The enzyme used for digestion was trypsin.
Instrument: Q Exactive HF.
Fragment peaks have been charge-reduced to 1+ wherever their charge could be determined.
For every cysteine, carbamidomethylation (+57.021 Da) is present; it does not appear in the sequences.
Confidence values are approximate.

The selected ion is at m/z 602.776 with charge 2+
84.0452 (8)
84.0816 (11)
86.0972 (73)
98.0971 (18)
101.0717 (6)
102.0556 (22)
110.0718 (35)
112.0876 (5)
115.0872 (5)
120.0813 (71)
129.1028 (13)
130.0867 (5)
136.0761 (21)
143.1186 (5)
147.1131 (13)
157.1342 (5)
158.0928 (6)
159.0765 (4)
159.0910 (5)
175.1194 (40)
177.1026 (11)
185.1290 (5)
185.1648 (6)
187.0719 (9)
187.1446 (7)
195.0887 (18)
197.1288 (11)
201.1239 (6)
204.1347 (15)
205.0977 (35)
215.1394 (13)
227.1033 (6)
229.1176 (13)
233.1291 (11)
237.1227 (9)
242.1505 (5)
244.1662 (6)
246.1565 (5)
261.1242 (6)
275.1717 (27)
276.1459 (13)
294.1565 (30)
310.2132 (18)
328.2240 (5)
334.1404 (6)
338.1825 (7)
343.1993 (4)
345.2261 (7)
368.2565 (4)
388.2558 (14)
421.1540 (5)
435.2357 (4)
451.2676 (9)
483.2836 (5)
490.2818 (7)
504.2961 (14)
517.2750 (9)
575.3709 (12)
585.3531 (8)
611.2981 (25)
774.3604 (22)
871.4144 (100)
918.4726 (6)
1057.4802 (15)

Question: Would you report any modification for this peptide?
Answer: No, there is none to report.

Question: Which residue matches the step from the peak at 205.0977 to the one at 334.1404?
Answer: The residue matching the gap of 129.0427 is glutamate (E), residue mass 129.0426.

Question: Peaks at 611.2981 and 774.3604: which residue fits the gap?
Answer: The two peaks differ by 163.0623; this matches tyrosine (Y), residue mass 163.0633.

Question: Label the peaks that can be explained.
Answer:
m/z 175.1194: y1+
m/z 338.1825: y2+
m/z 451.2676: y3+
m/z 611.2981: y4+
m/z 774.3604: y5+
m/z 871.4144: y6+
m/z 1057.4802: y8+
m/z 205.0977: b2+
m/z 334.1404: b3+
m/z 158.0928: y1-NH3+
m/z 177.1026: a2+
m/z 159.0765: internal-GE-CO
m/z 187.0719: internal-GE
m/z 227.1033: internal-EP
m/z 233.1291: internal-PY-CO
m/z 261.1242: internal-PY
m/z 421.1540: internal-PYC
m/z 84.0452: immonium E-H2O
m/z 86.0972: immonium L/I
m/z 102.0556: immonium E
m/z 112.0876: immonium R-NH3
m/z 120.0813: immonium F
m/z 136.0761: immonium Y

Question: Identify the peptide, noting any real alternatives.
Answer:
1. FGEPYCLYR | firm

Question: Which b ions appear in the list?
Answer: b2 and b3.